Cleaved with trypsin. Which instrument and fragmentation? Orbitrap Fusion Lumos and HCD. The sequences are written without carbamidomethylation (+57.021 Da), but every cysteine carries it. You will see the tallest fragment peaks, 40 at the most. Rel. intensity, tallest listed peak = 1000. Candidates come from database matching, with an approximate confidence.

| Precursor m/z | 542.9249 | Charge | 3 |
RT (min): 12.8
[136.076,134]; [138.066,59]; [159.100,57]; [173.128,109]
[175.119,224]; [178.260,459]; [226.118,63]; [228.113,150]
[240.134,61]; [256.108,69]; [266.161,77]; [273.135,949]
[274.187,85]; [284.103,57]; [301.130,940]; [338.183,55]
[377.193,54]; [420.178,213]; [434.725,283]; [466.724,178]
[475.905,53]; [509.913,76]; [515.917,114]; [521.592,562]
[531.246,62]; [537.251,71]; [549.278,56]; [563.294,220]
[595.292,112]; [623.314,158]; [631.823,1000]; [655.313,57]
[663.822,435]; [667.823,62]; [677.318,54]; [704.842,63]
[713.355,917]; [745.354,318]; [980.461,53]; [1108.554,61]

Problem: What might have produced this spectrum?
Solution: HYHKEYRQM(ox)YR
Conf.: 0.99

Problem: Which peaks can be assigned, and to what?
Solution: 136.076 [immonium Y] | 175.119 [y1] | 266.161 [HK internal] | 273.135 [a2] | 301.130 [b2] | 338.183 [y2] | 420.178 [b3-H2O] | 434.725 [y6-CH4SO++] | 466.724 [y6++] | 521.592 [parent-CH4SO+++] | 531.246 [y7++] | 537.251 [parent-NH3+++] | 549.278 [y4-CH4SO] | 563.294 [y8-CH4SO++] | 595.292 [y8++] | 631.823 [y9-CH4SO++] | 655.313 [y9-NH3++] | 663.822 [y9++] | 677.318 [b5-H2O] | 713.355 [y10-CH4SO++] | 745.354 [y10++]

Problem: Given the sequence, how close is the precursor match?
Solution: Expected m/z 542.9247; deviation +0.5 ppm.

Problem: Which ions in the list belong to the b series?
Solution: b2.

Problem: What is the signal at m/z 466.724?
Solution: The signal at m/z 466.724 is annotated y6++: the last 6 residues (YRQMYR), charge 2+.